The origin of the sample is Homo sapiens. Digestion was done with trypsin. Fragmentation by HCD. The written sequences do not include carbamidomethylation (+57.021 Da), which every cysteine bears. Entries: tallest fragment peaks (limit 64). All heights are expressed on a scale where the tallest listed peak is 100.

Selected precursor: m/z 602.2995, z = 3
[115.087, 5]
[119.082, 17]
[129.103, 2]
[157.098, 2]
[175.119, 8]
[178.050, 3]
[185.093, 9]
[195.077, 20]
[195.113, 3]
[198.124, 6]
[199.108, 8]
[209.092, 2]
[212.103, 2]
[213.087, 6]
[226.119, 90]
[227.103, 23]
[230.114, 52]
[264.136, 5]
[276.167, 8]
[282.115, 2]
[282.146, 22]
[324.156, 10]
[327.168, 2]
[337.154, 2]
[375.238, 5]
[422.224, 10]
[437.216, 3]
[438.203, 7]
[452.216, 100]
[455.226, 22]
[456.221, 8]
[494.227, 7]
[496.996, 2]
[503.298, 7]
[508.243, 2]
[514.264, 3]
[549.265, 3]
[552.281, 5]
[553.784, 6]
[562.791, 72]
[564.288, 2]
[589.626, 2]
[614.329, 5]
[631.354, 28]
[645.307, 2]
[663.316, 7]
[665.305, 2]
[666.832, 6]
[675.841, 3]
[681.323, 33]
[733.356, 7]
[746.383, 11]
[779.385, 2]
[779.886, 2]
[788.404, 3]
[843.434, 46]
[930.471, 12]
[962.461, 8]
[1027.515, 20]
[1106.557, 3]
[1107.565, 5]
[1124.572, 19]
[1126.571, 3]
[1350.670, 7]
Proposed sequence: TQPQPEPPSPDQQVTR, 99%
Molecular formula: C76H121N23O28; Calculated mass: 1803.8751 Da; Species: Homo sapiens
Explained peaks:
[115.087, 5] ?
[119.082, 17] ?
[129.103, 2] ?
[157.098, 2] internal PS-CO
[175.119, 8] y1
[178.050, 3] ?
[185.093, 9] internal PS
[195.077, 20] ?
[195.113, 3] internal PP
[198.124, 6] internal QP-CO
[199.108, 8] internal PE-CO
[209.092, 2] internal PE-H2O
[212.103, 2] b2-H2O
[213.087, 6] b2-NH3
[226.119, 90] internal QP
[227.103, 23] internal PE
[230.114, 52] b2
[264.136, 5] internal PPS-H2O
[276.167, 8] y2
[282.115, 2] ?
[282.146, 22] internal PPS
[324.156, 10] internal PEP
[327.168, 2] b3
[337.154, 2] ?
[375.238, 5] y3
[422.224, 10] y7(2+)
[437.216, 3] b4-H2O
[438.203, 7] b4-NH3
[452.216, 100] internal PQPE
[455.226, 22] b4
[456.221, 8] ?
[494.227, 7] internal PPSPD
[496.996, 2] ?
[503.298, 7] y4
[508.243, 2] internal PEPPS
[514.264, 3] y9(2+)
[549.265, 3] ?
[552.281, 5] b5
[553.784, 6] y10-H2O(2+)
[562.791, 72] y10(2+)
[564.288, 2] ?
[589.626, 2] ?
[614.329, 5] y5-NH3
[631.354, 28] y5
[645.307, 2] ?
[663.316, 7] b6-H2O
[665.305, 2] ?
[666.832, 6] y12-H2O(2+)
[675.841, 3] y12(2+)
[681.323, 33] b6
[733.356, 7] ?
[746.383, 11] y6
[779.385, 2] y14-H2O(2+)
[779.886, 2] y14-NH3(2+)
[788.404, 3] y14(2+)
[843.434, 46] y7
[930.471, 12] y8
[962.461, 8] b9
[1027.515, 20] y9
[1106.557, 3] y10-H2O
[1107.565, 5] ?
[1124.572, 19] y10
[1126.571, 3] ?
[1350.670, 7] y12